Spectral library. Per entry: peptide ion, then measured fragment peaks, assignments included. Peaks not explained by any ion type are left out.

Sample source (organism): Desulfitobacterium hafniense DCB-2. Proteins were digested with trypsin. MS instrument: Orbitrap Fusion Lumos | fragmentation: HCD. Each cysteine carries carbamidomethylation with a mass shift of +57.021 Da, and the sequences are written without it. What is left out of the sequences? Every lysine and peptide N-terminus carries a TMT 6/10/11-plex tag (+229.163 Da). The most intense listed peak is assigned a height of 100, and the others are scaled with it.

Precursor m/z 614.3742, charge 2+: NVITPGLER
112.09 9 Imm-R-NH3
155.08 28 int. PG
158.09 34 y1-NH3+
175.12 100 y1+
230.17 72 intact tag
268.17 13 int. PGL
316.22 13 a1+
344.22 80 b1+
369.22 10 int. ITPG
397.21 26 int. PGLE
415.29 42 a2+
443.29 74 b2+
554.30 40 y5-NH3+
556.37 69 b3+
571.32 35 y5+
605.86 20 precursor-NH3++
639.41 9 b4-H2O+
657.42 61 b4+
672.37 27 y6+
785.46 29 y7+
811.50 47 b6+
884.53 24 y8+
Conf.: 99%

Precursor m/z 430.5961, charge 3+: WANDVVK
186.09 1 int. AN
230.08 2 int. ND
230.17 38 intact tag
359.25 2 y1-NH3+
376.28 71 y1+
388.26 8 a1+
416.25 24 b1+
459.30 4 a2+
475.35 93 y2+
487.29 23 b2+
573.34 5 a3+
574.42 4 y3+
601.34 25 b3+
699.34 11 b4-NH3+
716.36 100 b4+
787.44 1 a5+
815.43 3 b5+
Conf.: 99%

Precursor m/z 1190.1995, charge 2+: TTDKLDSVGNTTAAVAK
230.17 100 intact tag
303.23 5 a1+
331.22 9 b1+
376.28 44 y1+
432.27 4 b2+
447.32 47 y2+
546.39 20 y3+
547.30 42 b3+
586.38 9 int. DKL
617.42 20 y4+
688.46 9 y5+
745.42 4 b10++
789.51 8 y6+
837.47 4 b12-H2O++
846.47 5 b12++
846.97 6 b12++ isotope
873.49 5 b13-NH3++
876.56 9 a4+
881.99 5 b13++
882.49 9 b13++ isotope
890.56 6 y7+
904.56 17 b4+
917.05 4 y14++
917.55 6 y14++ isotope
989.65 7 a5+
1004.60 3 y8+
1017.64 8 b5+
1061.62 15 y9+
1132.67 50 b6+
1181.69 4 precursor-NH3++
1201.69 5 b7-H2O+
1219.70 11 b7+
1247.73 11 y11+
1248.73 14 y11+ isotope
1290.78 8 a8+
1318.77 4 b8+
1319.78 6 b8+ isotope
1489.84 5 b10+
1490.84 7 b10+ isotope
Conf.: 99%

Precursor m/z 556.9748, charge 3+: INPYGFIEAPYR
120.08 29 Imm-F
136.08 4 Imm-Y
141.10 1 int. AP-CO
158.09 2 y1-NH3+
169.10 1 int. AP
175.12 10 y1+
177.10 3 int. GF-CO
205.10 1 int. GF
215.14 3 int. IE-CO
218.12 2 y3++
230.17 8 intact tag
233.13 9 int. PY-CO
233.17 4 int. FI-CO
243.14 4 int. IE
261.13 4 int. PY
261.16 1 int. FI
315.26 5 a1+
318.18 1 int. GFI
321.16 5 y2-NH3+
338.19 2 y2+
343.26 12 b1+
418.21 18 y3-NH3+
429.31 4 a2+
435.24 13 y3+
457.30 100 b2+
489.25 4 y4-NH3+
506.28 30 y4+
554.36 5 b3+
617.31 5 y5-H2O+
635.32 36 y5+
689.43 6 a4+
717.42 9 b4+
746.45 3 a5+
748.41 14 y6+
757.42 1 b5-NH3+
774.44 40 b5+
893.52 10 a6+
895.48 4 y7+
921.51 13 b6+
952.50 23 y8+
1115.56 1 y9+
Conf.: 99%

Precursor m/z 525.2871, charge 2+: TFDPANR
112.09 2 Imm-R-NH3
141.10 2 int. PA-CO
158.09 4 y1-NH3+
169.10 3 int. PA
175.12 15 y1+
229.13 1 y4++
230.17 13 intact tag
272.14 8 y2-NH3+
283.14 4 int. PAN
289.16 2 y2+
303.23 4 a1+
331.22 8 b1+
343.18 3 y3-NH3+
439.25 3 y4-H2O+
440.23 14 y4-NH3+
450.30 3 a2+
457.26 100 y4+
478.29 7 b2+
516.77 1 precursor-NH3++
575.31 1 b3-H2O+
593.32 69 b3+
690.37 2 b4+
719.35 1 y6+
733.42 3 a5+
761.41 4 b5+
Conf.: 99%

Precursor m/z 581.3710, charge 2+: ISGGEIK
230.17 100 intact tag
244.10 1 int. GGE
315.26 24 a1+
331.13 5 int. SGGE
343.26 22 b1+
376.28 29 y1+
402.30 2 a2+
430.29 8 b2+
469.30 1 b3-H2O+
487.31 6 b3+
489.37 15 y2+
516.34 2 a4+
544.34 7 b4+
572.37 8 precursor-H2O++
618.41 3 y3+
645.38 13 a5+
673.38 30 b5+
675.43 6 y4+
715.43 1 y5-NH3+
732.45 11 y5+
758.47 5 a6+
768.45 2 b6-H2O+
786.46 12 b6+
801.48 4 y6-H2O+
819.49 41 y6+
Conf.: 99%